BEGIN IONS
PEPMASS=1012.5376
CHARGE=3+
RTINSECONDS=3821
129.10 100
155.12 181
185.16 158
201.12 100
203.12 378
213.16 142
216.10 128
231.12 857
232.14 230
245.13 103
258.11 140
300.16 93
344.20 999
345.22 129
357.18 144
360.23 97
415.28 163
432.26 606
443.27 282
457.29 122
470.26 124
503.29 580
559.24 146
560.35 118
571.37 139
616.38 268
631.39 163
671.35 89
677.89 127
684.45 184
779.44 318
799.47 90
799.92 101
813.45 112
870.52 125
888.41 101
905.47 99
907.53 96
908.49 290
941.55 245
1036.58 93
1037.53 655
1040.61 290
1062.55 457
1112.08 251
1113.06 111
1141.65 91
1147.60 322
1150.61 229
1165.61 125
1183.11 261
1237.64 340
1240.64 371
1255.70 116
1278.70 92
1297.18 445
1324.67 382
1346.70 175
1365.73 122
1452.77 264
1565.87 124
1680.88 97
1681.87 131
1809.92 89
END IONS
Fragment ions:
129.10,y1-H2O
185.16,int LV-CO
201.12,int VT
203.12,a2
213.16,int LV
216.10,int TN
231.12,b2
245.13,int ML
258.11,int DAA
300.16,int IDA
344.20,b3
357.18,int DAAV
360.23,y3
415.28,a4
443.27,b4
457.29,int MLVI
560.35,y5
631.39,y6
813.45,b8
905.47,y16(2+)
907.53,y8
1036.58,y9
1062.55,y19(2+)
1112.08,y20(2+)
1147.60,y21(2+)
1165.61,y10
1183.11,y22(2+)
1240.64,y23(2+)
1278.70,y11
1297.18,y24(2+)
1346.70,y25(2+)
1365.73,y12
1452.77,y13
1565.87,y14
1680.88,y15
1681.87,y15 isotope
1809.92,y16
Proposed sequence: VMLVIDAAVTNVEDLSSLEEYLASLGRK [highly likely, 90%]; KVMLVIDAAVTNVEDLSSLEEYLASLGR [less likely, 5%]
PTMs: none
Error: +0.4 ppm
Intensity explained: 56%
Bond coverage: 20 of 27
Organism: Homo sapiens
Neutral mass: 3034.591 Da
Residues the ladder does not order: V1-M2, T10-V12, Y21-L22, S24-L25, G26-K28

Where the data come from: Source organism: Homo sapiens. Proteolysis was carried out with trypsin. Note that fragmentation was by HCD.